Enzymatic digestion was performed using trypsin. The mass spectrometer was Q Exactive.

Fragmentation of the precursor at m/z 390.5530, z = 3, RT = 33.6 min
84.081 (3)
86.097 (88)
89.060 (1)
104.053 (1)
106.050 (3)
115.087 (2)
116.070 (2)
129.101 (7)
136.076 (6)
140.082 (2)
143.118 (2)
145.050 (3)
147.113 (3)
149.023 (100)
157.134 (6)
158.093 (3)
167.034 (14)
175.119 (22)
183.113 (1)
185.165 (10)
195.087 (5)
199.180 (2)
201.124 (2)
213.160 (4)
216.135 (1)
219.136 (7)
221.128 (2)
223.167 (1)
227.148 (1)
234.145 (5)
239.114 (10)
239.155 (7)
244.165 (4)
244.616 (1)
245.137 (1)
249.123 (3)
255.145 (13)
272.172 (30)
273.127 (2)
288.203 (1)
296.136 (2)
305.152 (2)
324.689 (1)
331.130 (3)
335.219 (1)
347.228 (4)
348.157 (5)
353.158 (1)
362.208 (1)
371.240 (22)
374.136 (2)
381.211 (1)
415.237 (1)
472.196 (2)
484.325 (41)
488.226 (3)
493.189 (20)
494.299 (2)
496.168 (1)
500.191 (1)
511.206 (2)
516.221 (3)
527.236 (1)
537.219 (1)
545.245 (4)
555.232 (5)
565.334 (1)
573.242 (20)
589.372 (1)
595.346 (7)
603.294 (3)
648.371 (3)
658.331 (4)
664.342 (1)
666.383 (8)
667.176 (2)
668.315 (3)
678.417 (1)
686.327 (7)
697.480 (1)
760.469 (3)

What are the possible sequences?
THGGYGIIVPR - confident, 99%

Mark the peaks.
| m/z | ion |
|---|---|
| 175.119 | y1 |
| 272.172 | y2 |
| 371.240 | y3 |
| 484.325 | y4 |
| 239.114 | b2 |
| 296.136 | b3 |
| 353.158 | b4 |
| 516.221 | b5 |
| 573.242 | b6 |
| 686.327 | b7 |
| 158.093 | y1-NH3 |
| 255.145 | y2-NH3 |
| 555.232 | b6-H2O |
| 668.315 | b7-H2O |
| 488.226 | a5 |
| 545.245 | a6 |
| 658.331 | a7 |
| 185.165 | int IV-CO |
| 195.087 | int HG |
| 213.160 | int IV |
| 86.097 | L/I immonium |
| 136.076 | Y immonium |

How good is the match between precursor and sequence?
The calculated value is m/z 390.5524, and the resulting error is +1.6 ppm.

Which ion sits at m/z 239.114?
Assignment for m/z 239.114: b2, i.e. the first 2 residues (TH), charge 1+.

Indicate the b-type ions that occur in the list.
b2, b3, b4, b5, b6 and b7.

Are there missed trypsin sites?
Missed cleavages: none.